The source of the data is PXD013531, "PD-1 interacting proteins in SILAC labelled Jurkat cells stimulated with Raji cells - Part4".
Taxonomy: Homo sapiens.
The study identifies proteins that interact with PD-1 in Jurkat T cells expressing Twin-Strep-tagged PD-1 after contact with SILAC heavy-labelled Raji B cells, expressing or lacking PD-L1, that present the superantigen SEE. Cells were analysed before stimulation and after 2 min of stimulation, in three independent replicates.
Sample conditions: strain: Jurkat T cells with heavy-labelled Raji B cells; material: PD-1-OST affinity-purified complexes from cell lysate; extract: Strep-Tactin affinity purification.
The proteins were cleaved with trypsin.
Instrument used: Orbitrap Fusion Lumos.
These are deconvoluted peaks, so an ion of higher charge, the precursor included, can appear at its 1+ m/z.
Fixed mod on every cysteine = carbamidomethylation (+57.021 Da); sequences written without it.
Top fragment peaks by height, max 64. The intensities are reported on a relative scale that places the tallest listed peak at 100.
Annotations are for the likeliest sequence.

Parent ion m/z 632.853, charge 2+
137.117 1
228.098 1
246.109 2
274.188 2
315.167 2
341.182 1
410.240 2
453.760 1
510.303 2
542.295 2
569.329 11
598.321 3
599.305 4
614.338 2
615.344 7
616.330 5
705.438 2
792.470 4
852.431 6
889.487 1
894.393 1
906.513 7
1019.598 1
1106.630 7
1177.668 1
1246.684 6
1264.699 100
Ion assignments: 569.329 y5+, 705.438 y6+, 792.470 y7+, 906.513 y8+, 453.760 y8++, 1019.598 y9+, 510.303 y9++, 1106.630 y10+, 1177.668 y11+, 246.109 b3+, 889.487 y8-NH3+, 228.098 b3-H2O+, 341.182 b4-H2O+, 1264.699 precursor+, 315.167 internal SLN
Best match: SASLNSK(+8)PSSLR(+10) 0.99
Modifications: a heavy SILAC label on K7 and a heavy SILAC label on R12; Formula: C39[13C]12H91N11[15N]6O19; Share of listed intensity explained: 79%; Bonds covered: 7 of 11; Source protein: Inositol 1,4,5-triphosphate receptor associated 2 (IRAG2, Q12912); Position in protein: 361-372; Protein's organism: Homo sapiens